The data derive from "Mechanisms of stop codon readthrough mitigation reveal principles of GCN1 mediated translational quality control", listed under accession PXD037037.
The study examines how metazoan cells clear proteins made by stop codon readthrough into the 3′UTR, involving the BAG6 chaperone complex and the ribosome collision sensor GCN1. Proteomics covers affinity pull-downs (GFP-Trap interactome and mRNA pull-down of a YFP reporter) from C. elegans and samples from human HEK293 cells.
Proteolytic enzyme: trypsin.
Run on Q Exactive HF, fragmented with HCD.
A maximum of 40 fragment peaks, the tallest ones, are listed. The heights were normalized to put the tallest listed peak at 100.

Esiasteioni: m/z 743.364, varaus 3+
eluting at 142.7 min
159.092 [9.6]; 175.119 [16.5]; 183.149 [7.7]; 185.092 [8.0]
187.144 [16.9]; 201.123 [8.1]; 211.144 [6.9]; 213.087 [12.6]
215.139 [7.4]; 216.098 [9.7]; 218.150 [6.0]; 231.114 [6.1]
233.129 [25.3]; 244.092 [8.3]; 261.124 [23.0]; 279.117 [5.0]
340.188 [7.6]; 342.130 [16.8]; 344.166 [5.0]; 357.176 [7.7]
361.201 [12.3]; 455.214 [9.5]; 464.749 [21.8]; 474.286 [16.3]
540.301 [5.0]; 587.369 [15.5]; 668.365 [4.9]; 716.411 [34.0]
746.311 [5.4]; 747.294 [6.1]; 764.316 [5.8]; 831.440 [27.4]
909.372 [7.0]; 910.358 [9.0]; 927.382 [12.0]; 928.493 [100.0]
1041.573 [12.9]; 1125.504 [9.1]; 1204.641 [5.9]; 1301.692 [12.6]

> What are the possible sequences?
SAFNTDQYPYLPDEILWR
Probability: 0.99

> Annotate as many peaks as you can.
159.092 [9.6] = Imm-W; 175.119 [16.5] = y1; 183.149 [7.7] = int. LP-CO; 185.092 [8.0] = int. PD-CO
187.144 [16.9] = ?; 201.123 [8.1] = ?; 211.144 [6.9] = int. LP; 213.087 [12.6] = int. PD
215.139 [7.4] = ?; 216.098 [9.7] = int. NT; 218.150 [6.0] = ?; 231.114 [6.1] = ?
233.129 [25.3] = int. YP-CO; 244.092 [8.3] = int. DQ; 261.124 [23.0] = int. YP; 279.117 [5.0] = ?
340.188 [7.6] = ?; 342.130 [16.8] = int. PDE; 344.166 [5.0] = ?; 357.176 [7.7] = ?
361.201 [12.3] = y2; 455.214 [9.5] = int. LPDE; 464.749 [21.8] = y7^2+; 474.286 [16.3] = y3
540.301 [5.0] = ?; 587.369 [15.5] = y4; 668.365 [4.9] = ?; 716.411 [34.0] = y5
746.311 [5.4] = b7-H2O; 747.294 [6.1] = b7-NH3; 764.316 [5.8] = b7; 831.440 [27.4] = y6
909.372 [7.0] = b8-H2O; 910.358 [9.0] = b8-NH3; 927.382 [12.0] = b8; 928.493 [100.0] = y7
1041.573 [12.9] = y8; 1125.504 [9.1] = ?; 1204.641 [5.9] = y9; 1301.692 [12.6] = y10

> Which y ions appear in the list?
y1, y2, y3, y4, y5, y6, y7, y8, y9 and y10.

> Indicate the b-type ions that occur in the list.
b7 and b8.